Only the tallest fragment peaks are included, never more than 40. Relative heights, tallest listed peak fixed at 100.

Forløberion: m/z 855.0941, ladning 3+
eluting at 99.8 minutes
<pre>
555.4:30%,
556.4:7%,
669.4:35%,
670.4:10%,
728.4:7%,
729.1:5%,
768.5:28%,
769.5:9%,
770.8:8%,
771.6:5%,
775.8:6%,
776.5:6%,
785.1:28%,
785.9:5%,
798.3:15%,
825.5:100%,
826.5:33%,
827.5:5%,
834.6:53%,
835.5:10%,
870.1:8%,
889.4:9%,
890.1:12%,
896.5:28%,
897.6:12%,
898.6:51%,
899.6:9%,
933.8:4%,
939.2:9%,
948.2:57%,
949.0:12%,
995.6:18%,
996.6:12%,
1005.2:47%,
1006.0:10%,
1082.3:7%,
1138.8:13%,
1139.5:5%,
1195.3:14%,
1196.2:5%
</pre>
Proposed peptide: SAWM[+15.9949]TDEEFGREIVAGVNPGLIR
Match probability: 0.90
Not ruled out: n/a
PTMs: oxidation on M4
Elemental formula: C112H175N31O36S
Explained intensity: 84%
Bonds covered: 9 of 22
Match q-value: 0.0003
Protein match: Lipoxygenase (KIW84_045830, A0A9D4XK01)
Species: Pisum sativum
Neutral mass: 2562.260 Da
Order taken from the database: S1-E12, P19-L21
Annotation:
<pre>
555.4:30% [y5],
556.4:7% [y5 isotope],
669.4:35% [y6],
670.4:10% [y6 isotope],
728.4:7% [b12++],
729.1:5% [?],
768.5:28% [y7],
769.5:9% [y7 isotope],
770.8:8% [?],
771.6:5% [?],
775.8:6% [b13-H2O++],
776.5:6% [?],
785.1:28% [b13++],
785.9:5% [?],
798.3:15% [?],
825.5:100% [y8],
826.5:33% [y8 isotope],
827.5:5% [?],
834.6:53% [b14++],
835.5:10% [?],
870.1:8% [b15++],
889.4:9% [b16-H2O++],
890.1:12% [?],
896.5:28% [y9],
897.6:12% [y9 isotope],
898.6:51% [b16++],
899.6:9% [?],
933.8:4% [?],
939.2:9% [b17-H2O++],
948.2:57% [b17++],
949.0:12% [?],
995.6:18% [y10],
996.6:12% [y10 isotope],
1005.2:47% [b18++],
1006.0:10% [?],
1082.3:7% [?],
1138.8:13% [b21++],
1139.5:5% [?],
1195.3:14% [b22++],
1196.2:5% [?]
</pre>

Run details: Organism of origin: Lathyrus oleraceus. Recorded for this sample: strain: k-3358 (low responsive); material: root; treatment: non-inoculated control; time: 4 weeks growth; medium: non-sterile soil. The peptides come from proteins digested with trypsin. The measurements used LTQ Orbitrap as the mass spectrometer and CID for fragmentation. Fragment m/z values are accurate only to about 0.5.